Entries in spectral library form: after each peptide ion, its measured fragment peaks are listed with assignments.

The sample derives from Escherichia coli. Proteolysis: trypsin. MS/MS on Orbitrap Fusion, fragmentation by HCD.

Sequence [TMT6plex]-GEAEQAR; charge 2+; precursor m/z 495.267
113.632 71
113.641 68
113.652 80
113.657 66
113.670 81
113.725 70
119.857 82
119.867 81
119.884 76
119.887 64
119.890 87
119.898 92
133.950 63
133.980 66
133.993 81
134.011 76
141.965 71
141.972 79
141.990 72
142.020 81
150.668 65
150.677 64
150.706 98
150.711 94
150.726 81
150.815 66
158.092 127 y1-NH3
160.263 96
160.272 107
160.277 67
160.295 63
170.790 68
170.797 72
170.909 78
175.118 297 y1
181.111 119
181.117 111
181.607 566
181.613 127
190.238 71
195.222 74
202.350 64
209.356 75
222.276 66
230.176 76
242.805 75
280.600 65
288.906 63
291.892 68
308.663 95
374.215 157 y3
406.038 92
416.240 72 b2
450.723 70
487.277 256 b3
567.908 81
574.293 85 y5
588.325 81 a4
616.318 328 b4
716.381 97 a5
744.378 268 b5
814.366 144
831.394 999
832.382 77
Match confidence: high, 90%